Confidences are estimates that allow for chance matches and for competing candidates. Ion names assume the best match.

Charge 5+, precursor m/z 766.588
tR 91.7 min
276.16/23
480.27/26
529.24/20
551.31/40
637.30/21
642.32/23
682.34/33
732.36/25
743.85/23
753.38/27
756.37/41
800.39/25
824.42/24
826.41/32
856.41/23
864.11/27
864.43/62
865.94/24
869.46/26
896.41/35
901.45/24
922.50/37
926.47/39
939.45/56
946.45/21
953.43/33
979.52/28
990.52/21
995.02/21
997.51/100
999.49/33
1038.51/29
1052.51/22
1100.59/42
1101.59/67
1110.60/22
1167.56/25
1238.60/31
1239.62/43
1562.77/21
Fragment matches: [(276.16, "y2 +EK"), (743.85, "y12^2+"), (800.39, "y13^2+ +I"), (864.43, "y14^2+ +Q"), (826.41, "y21^3+"), (864.11, "y22^3+ +L"), (529.24, "b4"), (642.32, "b5 +I"), (756.37, "b6 +N"), (869.46, "b7 +I"), (926.47, "b8 +G"), (997.51, "b9 +A"), (1110.60, "b10 +L"), (1239.62, "b11 +E"), (995.02, "b18^2+")]
Proposed sequence: DYIHINIGALELSANHNILQIVDVC[Propionamide]HDVEKDEK [unlikely, 35%]
Observed mass: 3827.904 Da

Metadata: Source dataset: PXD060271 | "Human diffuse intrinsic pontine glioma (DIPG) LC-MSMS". The sample originates from Homo sapiens. Experimental condition: material: cells; extract: anti-Flag immunoprecipitation. Proteins were subjected to digestion with trypsin. The mass spectrometer used was Q Exactive HF, with HCD as the fragmentation method.